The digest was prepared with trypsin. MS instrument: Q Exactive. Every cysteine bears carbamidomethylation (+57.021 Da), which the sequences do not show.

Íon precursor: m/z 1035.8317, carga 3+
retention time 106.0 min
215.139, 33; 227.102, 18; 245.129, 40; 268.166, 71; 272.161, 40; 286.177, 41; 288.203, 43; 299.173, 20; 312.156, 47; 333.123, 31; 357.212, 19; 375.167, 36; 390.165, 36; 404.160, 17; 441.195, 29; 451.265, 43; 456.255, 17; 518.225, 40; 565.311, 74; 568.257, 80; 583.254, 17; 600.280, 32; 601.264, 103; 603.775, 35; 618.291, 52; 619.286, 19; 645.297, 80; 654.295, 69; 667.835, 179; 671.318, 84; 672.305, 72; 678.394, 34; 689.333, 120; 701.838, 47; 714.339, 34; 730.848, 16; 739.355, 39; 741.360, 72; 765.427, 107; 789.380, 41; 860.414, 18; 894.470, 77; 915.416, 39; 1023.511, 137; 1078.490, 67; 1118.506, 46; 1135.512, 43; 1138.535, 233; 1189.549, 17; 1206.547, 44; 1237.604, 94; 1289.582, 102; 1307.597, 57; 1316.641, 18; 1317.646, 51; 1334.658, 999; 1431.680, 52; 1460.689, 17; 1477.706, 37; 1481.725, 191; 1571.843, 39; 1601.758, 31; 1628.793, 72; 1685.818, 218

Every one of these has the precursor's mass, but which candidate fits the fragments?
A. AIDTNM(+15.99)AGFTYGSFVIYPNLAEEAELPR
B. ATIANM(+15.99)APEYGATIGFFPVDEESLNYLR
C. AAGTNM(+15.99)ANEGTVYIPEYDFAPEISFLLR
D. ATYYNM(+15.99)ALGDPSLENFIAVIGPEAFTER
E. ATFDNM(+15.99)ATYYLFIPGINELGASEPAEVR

Answer: B

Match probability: 99%
Peak identities:
internal TI: 215.139
internal PE: 227.102
internal FP: 245.129
b3-H2O: 268.166
internal TIG: 272.161
b3: 286.177
y2: 288.203
internal IAN: 299.173
internal PVD: 312.156
internal ANM(+15.99): 333.123
b4: 357.212
internal PEY: 390.165
internal ANM(+15.99)A: 404.160
internal PVDE: 441.195
y3: 451.265
internal PEYGA: 518.225
y4: 565.311
b6-H2O: 600.280
b6-NH3: 601.264
b6: 618.291
y11^2: 667.835
b7-H2O: 671.318
b7-NH3: 672.305
y5: 678.394
b7: 689.333
y12^2: 741.360
y6: 765.427
y7: 894.470
b9: 915.416
y8: 1023.511
b10: 1078.490
b11: 1135.512
y9: 1138.535
b12: 1206.547
y10: 1237.604
b13-H2O: 1289.582
b13: 1307.597
y11-H2O: 1316.641
y11-NH3: 1317.646
y11: 1334.658
b15-NH3: 1460.689
b15: 1477.706
y12: 1481.725
y13: 1628.793
y14: 1685.818